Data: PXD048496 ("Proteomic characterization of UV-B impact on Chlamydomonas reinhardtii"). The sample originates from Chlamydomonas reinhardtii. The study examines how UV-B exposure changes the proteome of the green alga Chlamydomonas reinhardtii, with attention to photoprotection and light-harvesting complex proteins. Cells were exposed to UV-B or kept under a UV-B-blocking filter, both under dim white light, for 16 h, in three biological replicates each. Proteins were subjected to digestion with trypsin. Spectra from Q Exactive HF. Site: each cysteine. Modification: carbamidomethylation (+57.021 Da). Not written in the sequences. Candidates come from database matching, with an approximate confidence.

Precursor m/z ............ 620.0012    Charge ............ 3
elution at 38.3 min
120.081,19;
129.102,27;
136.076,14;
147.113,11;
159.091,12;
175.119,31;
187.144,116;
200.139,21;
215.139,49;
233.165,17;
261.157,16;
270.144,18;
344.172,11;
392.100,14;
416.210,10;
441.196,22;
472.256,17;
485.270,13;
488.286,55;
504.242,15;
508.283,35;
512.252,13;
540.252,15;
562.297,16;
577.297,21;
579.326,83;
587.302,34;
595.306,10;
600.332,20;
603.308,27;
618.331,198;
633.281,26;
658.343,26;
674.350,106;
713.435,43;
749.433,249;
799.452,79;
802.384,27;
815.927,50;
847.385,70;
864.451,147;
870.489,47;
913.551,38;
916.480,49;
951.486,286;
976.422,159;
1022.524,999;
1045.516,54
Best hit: NLKEISKEEIADALER 90%
PTMs: none; Formula: C79H136N22O29; Calculated mass: 1856.9844 Da; Error: -1.4 ppm; Taxon: Chlamydomonas reinhardtii; Measured neutral mass: 1856.982 Da; Order not shown by the fragments: N1-L2, K3-E4, I5-S6, E9-I10, A13-E15
Peak labels: 175.119 y1 | 488.286 y4 | 603.308 y5 | 674.350 y6 | 916.480 y8 | 1045.516 y9 | 587.302 y10^2+ | 815.927 y14^2+ | 485.270 b4 | 200.139 a2
Another precursor seems to contribute: TIASDGIAGLYR [z=2] - 215.139 b2 | 579.326 y5 | 658.343 b7 | 749.433 y7 | 951.486 y9 | 1022.524 y10